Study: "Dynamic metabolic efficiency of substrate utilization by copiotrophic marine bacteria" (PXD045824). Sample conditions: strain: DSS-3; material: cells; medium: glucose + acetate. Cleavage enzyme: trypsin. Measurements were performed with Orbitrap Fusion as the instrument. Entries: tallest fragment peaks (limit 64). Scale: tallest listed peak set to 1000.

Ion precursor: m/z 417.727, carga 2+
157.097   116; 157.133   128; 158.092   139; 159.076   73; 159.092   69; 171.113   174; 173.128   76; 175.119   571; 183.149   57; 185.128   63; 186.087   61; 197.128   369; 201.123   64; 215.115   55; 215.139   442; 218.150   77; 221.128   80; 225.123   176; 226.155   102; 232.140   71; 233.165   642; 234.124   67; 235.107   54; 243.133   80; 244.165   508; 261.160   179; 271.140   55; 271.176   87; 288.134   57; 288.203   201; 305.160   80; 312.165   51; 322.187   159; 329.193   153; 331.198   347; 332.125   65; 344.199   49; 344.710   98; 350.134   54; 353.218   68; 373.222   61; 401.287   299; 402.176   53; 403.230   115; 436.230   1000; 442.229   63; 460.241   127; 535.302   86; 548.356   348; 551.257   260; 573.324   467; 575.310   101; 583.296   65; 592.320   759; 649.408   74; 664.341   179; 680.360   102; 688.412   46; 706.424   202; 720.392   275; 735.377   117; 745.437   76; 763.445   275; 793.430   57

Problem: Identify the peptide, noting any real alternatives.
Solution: ELGVNFR - 0.99

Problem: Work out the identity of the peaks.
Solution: y1-NH3 158.092; y1 175.119; a2 215.139; b2-H2O 225.123; b2 243.133; internal GVN 271.140; y2-NH3 305.160; y2 322.187; y3 436.230; y4 535.302; y5 592.320
Apparently also in the isolation window: AGGTFILR, 2+, precursor 417.74. Ions: b3 186.087; y2 288.203; y3 401.287; y4 548.356; y6 706.424; y7 763.445